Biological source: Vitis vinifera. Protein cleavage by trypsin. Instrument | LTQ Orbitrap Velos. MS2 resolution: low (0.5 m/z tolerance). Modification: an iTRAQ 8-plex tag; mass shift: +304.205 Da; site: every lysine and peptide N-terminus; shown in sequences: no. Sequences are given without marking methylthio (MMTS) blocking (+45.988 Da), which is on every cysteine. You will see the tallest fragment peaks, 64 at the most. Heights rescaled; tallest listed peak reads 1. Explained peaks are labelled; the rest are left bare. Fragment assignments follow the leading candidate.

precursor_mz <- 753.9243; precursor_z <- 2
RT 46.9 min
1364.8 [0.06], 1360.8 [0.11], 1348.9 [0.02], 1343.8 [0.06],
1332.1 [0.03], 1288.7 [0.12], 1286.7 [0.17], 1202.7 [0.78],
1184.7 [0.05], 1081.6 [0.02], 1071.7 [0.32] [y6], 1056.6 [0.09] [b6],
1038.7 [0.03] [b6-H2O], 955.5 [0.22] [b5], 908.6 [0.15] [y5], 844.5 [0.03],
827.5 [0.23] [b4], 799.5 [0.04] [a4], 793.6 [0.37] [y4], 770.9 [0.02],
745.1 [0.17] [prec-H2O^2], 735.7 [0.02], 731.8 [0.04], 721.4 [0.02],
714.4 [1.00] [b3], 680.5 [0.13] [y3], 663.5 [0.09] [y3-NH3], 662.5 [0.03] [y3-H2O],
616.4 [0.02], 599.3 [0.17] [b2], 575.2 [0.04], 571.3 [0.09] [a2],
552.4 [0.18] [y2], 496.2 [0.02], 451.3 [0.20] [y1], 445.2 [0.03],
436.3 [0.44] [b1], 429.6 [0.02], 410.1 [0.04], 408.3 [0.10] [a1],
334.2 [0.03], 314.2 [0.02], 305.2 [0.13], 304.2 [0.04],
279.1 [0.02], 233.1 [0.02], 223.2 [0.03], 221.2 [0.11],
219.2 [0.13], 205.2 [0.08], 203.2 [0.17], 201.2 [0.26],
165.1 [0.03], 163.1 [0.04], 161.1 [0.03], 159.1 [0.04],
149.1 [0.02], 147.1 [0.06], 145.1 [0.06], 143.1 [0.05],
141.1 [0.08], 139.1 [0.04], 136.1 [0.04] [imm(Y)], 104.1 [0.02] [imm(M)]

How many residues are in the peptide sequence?
The peptide has 7 residues.

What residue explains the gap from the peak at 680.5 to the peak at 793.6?
The residue matching the gap of 113.1 is leucine or isoleucine (L/I), residue mass 113.1.

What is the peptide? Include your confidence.
MYDIQTK (prob. 99%)

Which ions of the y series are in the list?
y1, y2, y3, y4, y5 and y6.

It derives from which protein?
60S ribosomal protein L23A (RPL23A_0, A0A438G1Q0), residues 143 to 149; it is shared, with other genes numbering 5.